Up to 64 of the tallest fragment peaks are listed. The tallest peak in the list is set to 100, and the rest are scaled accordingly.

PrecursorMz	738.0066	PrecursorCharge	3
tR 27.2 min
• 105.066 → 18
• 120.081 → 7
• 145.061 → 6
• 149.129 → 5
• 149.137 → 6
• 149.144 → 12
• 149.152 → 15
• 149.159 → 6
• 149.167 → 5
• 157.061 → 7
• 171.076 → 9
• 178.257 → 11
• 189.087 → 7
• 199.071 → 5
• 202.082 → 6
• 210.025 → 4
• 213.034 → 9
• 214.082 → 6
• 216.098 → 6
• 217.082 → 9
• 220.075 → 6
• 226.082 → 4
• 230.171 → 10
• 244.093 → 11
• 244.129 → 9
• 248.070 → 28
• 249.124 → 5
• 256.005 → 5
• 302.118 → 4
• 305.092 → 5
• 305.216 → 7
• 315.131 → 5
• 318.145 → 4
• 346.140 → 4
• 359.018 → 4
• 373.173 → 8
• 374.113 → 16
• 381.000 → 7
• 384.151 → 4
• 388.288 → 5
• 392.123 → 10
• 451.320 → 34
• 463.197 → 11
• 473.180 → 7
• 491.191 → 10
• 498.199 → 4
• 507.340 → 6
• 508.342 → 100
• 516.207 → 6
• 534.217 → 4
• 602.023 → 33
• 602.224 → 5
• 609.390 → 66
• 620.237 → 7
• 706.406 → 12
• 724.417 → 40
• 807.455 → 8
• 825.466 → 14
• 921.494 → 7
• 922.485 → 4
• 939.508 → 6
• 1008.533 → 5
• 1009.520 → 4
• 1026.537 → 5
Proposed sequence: SC[+57.0215]SGVEFSTSGSSNTDTGK[+304.2071] (confidence 0.99)
Modified residues: carbamidomethylation on C2 and a TMTpro tag on K19 | Formula: C82[13C]7H143N23[15N]2O38S | Precursor mass error: +2.6 ppm | Organism: Mus musculus
What each peak is: 120.08 (immonium F), 145.06 (internal-SG), 171.08 (internal-ST-H2O), 189.09 (internal-ST), 199.07 (internal-TD-H2O), 202.08 (internal-SN), 216.10 (internal-NT), 217.08 (internal-TD), 220.08 (a2), 244.13 (internal-SGV), 248.07 (b2), 305.09 (internal-C[+57.0215]SG), 305.22 (intact tag), 373.17 (internal-SGVE), 374.11 (b4-H2O), 392.12 (b4), 451.32 (y1), 463.20 (a5), 473.18 (b5-H2O), 491.19 (b5), 508.34 (y2), 602.22 (b6-H2O), 609.39 (y3), 620.24 (b6), 706.41 (y4-H2O), 724.42 (y4), 807.46 (y5-H2O), 825.47 (y5), 921.49 (y6-H2O), 922.49 (y6-NH3), 939.51 (y6), 1008.53 (y7-H2O), 1009.52 (y7-NH3), 1026.54 (y7)

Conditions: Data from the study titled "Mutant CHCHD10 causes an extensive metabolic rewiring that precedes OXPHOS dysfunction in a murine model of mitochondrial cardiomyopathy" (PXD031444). Organism(s): Mus musculus. Sample conditions: material: heart. Digestion protease: trypsin. Fragment spectra were generated by HCD and measured on Orbitrap Fusion Lumos.